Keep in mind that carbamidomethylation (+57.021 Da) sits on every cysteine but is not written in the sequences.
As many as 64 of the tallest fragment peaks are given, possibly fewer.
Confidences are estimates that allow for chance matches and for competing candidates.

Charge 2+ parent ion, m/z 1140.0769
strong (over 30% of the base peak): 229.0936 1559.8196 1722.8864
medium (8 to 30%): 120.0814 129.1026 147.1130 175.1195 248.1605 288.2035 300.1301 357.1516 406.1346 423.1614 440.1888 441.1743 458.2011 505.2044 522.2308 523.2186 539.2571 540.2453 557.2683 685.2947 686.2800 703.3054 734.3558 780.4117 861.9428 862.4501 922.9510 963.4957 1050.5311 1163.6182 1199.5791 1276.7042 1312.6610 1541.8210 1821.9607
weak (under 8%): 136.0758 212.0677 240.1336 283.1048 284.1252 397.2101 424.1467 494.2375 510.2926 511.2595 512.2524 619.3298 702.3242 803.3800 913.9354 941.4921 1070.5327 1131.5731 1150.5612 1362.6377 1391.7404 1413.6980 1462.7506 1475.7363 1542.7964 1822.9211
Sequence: NNAGTVYPADLLSTKDEEITK (secure)
Explained intensity: 68%; Cleavages seen: 17 of 20; Source protein: 17-beta-hydroxysteroid dehydrogenase 13 (HSD17B13, Q7Z5P4); Location: 119-139; Measured neutral mass: 2278.139 Da; Order taken from the database: E17-I19
Assignments: 129.1026 [y(1)-H2O], 136.0758 [imm Y], 147.1130 [y(1)], 212.0677 [b(2)-NH3], 229.0936 [b(2)], 248.1605 [y(2)], 283.1048 [b(3)-NH3], 284.1252 [PAD internal], 300.1301 [b(3)], 357.1516 [b(4)], 397.2101 [PADL internal], 440.1888 [b(5)-H2O], 441.1743 [b(5)-NH3], 458.2011 [b(5)], 510.2926 [PADLL internal], 539.2571 [b(6)-H2O], 540.2453 [b(6)-NH3], 557.2683 [b(6)], 619.3298 [y(5)], 702.3242 [b(7)-H2O], 703.3054 [b(7)-NH3], 734.3558 [y(6)], 780.4117 [y(14)++], 861.9428 [y(15)++], 862.4501 [y(7)], 963.4957 [y(8)], 1050.5311 [y(9)], 1131.5731 [precursor-NH3++], 1163.6182 [y(10)], 1276.7042 [y(11)], 1391.7404 [y(12)], 1462.7506 [y(13)], 1541.8210 [y(14)-H2O], 1542.7964 [y(14)-NH3], 1559.8196 [y(14)], 1722.8864 [y(15)], 1821.9607 [y(16)]

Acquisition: Derived from Homo sapiens. The technique used to fragment the peptides was HCD.